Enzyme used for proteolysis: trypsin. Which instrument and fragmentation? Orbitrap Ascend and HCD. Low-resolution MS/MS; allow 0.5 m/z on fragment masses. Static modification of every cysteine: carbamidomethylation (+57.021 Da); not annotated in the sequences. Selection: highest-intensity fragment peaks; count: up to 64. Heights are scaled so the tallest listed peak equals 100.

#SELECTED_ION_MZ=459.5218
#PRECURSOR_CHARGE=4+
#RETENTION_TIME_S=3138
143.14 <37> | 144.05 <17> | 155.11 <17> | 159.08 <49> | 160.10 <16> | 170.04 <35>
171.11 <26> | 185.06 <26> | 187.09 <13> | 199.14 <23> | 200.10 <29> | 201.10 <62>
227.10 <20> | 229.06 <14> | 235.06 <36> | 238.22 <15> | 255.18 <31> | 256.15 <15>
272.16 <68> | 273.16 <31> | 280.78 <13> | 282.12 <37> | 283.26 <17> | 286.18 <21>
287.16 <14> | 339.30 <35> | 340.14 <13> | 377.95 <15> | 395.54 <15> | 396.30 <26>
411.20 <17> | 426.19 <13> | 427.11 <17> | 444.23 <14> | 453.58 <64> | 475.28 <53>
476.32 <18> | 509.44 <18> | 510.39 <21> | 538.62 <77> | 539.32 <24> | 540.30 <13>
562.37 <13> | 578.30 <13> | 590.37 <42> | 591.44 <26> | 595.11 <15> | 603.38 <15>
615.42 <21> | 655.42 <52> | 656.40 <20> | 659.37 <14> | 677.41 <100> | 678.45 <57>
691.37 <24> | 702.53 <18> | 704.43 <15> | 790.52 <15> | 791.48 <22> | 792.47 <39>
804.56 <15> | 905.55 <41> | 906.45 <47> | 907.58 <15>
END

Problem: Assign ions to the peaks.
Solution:
y1 155.11
a2 201.10
b2 229.06
y6^2+ 339.30
y4 426.19
b4-H2O or y8-H2O^2+ 444.23
y8^2+ 453.58
y5 562.37
b5 590.37
y6-H2O 659.37
y6 677.41
y6 isotope 678.45
b6 704.43
y7 792.47
y8 905.55

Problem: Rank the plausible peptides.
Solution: {"DLK[Label:13C(6)15N(2)]PQNLLIDDK[Label:13C(6)15N(2)]GTIK[Label:13C(6)15N(2)]": "98%"}